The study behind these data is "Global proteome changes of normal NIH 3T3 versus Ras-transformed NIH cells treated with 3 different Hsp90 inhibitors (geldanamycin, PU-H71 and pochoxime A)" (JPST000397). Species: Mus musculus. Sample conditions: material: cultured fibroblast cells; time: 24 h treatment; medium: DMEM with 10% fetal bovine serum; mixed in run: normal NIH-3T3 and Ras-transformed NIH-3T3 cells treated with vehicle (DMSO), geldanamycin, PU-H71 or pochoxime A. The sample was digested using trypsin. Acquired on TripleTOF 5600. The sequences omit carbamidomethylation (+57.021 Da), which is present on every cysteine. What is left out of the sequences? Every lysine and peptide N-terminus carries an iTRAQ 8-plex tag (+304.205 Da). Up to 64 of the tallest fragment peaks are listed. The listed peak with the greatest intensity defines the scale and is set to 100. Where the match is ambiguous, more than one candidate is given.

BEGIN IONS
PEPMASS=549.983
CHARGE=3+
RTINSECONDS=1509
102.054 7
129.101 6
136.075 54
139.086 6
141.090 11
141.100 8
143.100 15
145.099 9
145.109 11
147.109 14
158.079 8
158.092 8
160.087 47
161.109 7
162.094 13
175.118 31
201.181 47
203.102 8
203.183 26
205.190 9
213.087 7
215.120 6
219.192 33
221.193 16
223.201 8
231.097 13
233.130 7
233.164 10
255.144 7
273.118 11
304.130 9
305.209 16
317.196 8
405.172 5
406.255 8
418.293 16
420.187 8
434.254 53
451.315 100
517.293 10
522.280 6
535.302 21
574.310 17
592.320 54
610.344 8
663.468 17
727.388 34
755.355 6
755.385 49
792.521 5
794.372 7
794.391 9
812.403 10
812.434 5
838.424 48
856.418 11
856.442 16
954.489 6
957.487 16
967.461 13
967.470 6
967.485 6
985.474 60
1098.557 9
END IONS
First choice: ETGYTELVK
Confidence in the match: secure, 99%
Modified residues: only the fixed ones | Chemical formula: C60[13C]14H122N16[15N]2O23 | Calculated mass: 1646.9341 Da | Intensity explained: 54% | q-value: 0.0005 | Protein match: Aspartyl/asparaginyl beta-hydroxylase (Asph, Q8BSY0) | Residues: 563-571 | Organism: Mus musculus | Neutral mass: 1646.927 Da | Stretches of unproven order: none
Peak identities:
E immonium: 102.054
Y immonium: 136.075
internal-TE-CO: 203.102
internal-TE-H2O: 213.087
internal-TE: 231.097
whole tag: 305.209
a1: 406.255
b1: 434.254
y1: 451.315
b2-H2O: 517.293
b2: 535.302
b3-H2O: 574.310
b3: 592.320
y3: 663.468
a4: 727.388
b4: 755.385
y4: 792.521
b5-H2O: 838.424
b5: 856.442
b6-H2O: 967.470
b6: 985.474
b7: 1098.557